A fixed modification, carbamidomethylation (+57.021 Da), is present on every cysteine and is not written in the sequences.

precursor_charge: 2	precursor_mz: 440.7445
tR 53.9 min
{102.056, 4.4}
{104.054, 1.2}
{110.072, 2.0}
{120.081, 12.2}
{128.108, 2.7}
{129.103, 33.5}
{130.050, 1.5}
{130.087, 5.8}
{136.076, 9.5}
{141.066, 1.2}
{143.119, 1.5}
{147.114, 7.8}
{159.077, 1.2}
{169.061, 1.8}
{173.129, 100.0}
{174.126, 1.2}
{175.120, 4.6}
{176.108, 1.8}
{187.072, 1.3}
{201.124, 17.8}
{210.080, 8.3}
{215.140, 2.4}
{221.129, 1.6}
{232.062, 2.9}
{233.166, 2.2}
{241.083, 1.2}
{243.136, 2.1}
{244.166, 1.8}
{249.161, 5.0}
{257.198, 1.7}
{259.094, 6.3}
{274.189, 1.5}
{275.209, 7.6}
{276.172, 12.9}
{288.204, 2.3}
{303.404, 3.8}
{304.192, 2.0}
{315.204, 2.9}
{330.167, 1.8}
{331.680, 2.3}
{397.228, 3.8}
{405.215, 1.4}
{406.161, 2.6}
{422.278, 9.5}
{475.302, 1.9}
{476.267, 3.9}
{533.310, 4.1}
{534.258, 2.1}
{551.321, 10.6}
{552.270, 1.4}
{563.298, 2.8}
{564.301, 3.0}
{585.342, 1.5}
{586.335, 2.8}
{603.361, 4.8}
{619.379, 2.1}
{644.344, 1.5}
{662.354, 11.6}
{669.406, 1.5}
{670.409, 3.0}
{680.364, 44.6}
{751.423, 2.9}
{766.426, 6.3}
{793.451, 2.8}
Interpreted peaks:
147.114	y1
275.209	y2
422.278	y3
551.321	y4
680.364	y5
793.451	y6
397.228	y6++
201.124	b2
330.167	b3
129.103	y1-H2O
130.087	y1-NH3
257.198	y2-H2O
533.310	y4-H2O
662.354	y5-H2O
331.680	y5-H2O++
173.129	a2
215.140	internal-LE-CO
241.083	internal-EE-H2O
243.136	internal-LE
259.094	internal-EE
276.172	internal-FK
405.215	internal-EFK
406.161	internal-EEF
534.258	internal-EEFK
102.056	E immonium
120.081	F immonium
Match: SLEEFKK - almost certain
Mods: none
Calculated mass: 879.4702 Da
Precursor mass error: +4.8 ppm
Cleavages seen: 6 of 6
Species: Drosophila melanogaster
Measured neutral mass: 879.474 Da
Order not shown by the fragments: none

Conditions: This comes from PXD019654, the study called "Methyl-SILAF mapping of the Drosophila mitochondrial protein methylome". Organism(s): Drosophila melanogaster. The proteins underwent trypsin digestion. The technique used to fragment the peptides was HCD.